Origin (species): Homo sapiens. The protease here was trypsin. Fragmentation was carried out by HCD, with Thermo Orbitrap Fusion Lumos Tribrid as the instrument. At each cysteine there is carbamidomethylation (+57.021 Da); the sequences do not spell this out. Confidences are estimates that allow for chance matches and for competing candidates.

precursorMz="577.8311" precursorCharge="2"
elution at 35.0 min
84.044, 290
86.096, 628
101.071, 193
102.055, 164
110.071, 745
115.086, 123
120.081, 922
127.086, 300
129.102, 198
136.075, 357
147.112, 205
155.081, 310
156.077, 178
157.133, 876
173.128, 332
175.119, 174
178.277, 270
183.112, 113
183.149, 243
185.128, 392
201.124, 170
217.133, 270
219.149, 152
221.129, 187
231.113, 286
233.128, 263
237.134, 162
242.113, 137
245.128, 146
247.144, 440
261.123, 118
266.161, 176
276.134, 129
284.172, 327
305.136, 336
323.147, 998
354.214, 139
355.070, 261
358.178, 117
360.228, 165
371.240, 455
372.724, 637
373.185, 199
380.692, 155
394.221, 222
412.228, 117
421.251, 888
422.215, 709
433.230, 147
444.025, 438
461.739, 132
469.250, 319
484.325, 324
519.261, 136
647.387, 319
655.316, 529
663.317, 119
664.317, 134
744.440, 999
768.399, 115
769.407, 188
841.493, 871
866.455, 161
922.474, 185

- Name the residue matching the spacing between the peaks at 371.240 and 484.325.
  gap=113.085; residue=leucine or isoleucine (L/I); residue mass=113.084

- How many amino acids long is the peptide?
  Its length is 10 residues.

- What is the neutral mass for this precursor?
  Applying (m/z − 1.00728) × 2 yields 1153.648 Da.

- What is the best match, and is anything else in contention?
  ALEPPYLPVR
Probability: 99%

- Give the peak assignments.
  175.119 -> y1; 371.240 -> y3; 484.325 -> y4; 647.387 -> y5; 744.440 -> y6; 372.724 -> y6²⁺; 841.493 -> y7; 421.251 -> y7²⁺; 185.128 -> b2; 354.214 -> y3-NH3; 157.133 -> a2; 358.178 -> int(PPY); 84.044 -> imm. E-H2O; 86.096 -> imm. L/I; 102.055 -> imm. E; 136.075 -> imm. Y
Likely interfering peptide: GQHVPGSPFQFTVGPLGEGGAHK (4+), giving 147.112 -> y1; 284.172 -> y2; 323.147 -> b3; 412.228 -> y4; 422.215 -> b4; 469.250 -> y5; 655.316 -> y7; 663.317 -> b7; 768.399 -> y8; 922.474 -> y10